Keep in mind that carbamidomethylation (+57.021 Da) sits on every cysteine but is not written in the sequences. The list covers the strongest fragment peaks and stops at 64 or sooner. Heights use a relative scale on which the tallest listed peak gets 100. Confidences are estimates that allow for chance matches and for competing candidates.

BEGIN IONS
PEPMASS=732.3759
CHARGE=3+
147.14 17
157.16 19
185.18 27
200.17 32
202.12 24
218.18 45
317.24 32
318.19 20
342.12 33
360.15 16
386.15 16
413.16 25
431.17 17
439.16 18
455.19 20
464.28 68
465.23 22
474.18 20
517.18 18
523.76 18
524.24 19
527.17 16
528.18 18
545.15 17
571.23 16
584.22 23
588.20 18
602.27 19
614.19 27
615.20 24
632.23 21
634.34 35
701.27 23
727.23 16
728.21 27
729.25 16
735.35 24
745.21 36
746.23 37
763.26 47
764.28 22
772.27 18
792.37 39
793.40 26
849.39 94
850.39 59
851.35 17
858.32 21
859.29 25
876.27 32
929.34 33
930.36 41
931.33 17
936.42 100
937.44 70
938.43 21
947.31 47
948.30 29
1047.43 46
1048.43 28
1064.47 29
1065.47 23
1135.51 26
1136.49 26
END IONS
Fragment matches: y1 +K 147.14, y2 +A 218.18, y3 +V 317.24, y4 +F 464.28, y6 +GI 634.34, y7 +T 735.35, y8 +G 792.37, y9 +G 849.39, y10 +S 936.42, y11 +Q 1064.47, y12 +A 1135.51, b3 +SGG 202.12, b5 +SA 360.15, b6 +A 431.17, b7 +N 545.15, b8 +S 632.23, b9 +M 763.26, b10 +I 876.27, b11 +A 947.31, y11-NH3 1047.43, b6-H2O 413.16, b7-H2O 527.17, b8-H2O 614.19, b9-H2O 745.21, b9-NH3 746.23, b10-H2O 858.32, b10-NH3 859.29, b11-H2O 929.34, b11-NH3 930.36, b18-H2O(2+) 772.27, a7 517.18, y4 13C 465.23, b9 13C 764.28, y8 13C 793.40, y9 13C 850.39, b11-NH3 13C 931.33, y10 13C 937.44, b11 13C 948.30, y11-NH3 13C 1048.43, y11 13C 1065.47
Candidates:
- SGGSAANSMIALAQSGGTGIFVAK	0.99
Mods: none; Chemical formula: C93H155N27O32S; Monoisotopic mass: 2194.1052 Da; Share of listed intensity explained: 73%; Precursor neutral mass: 2194.106 Da; Order not fixed by the main ion series: S1-G3, S4-A5, G19-I20

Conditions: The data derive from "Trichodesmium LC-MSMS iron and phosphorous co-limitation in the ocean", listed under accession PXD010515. The biological source of the sample is Trichodesmium erythraeum IMS101. Sample conditions: strain: IMS101. Cleaved with trypsin. Which instrument? Orbitrap Fusion. Fragment m/z values are accurate only to about 0.5.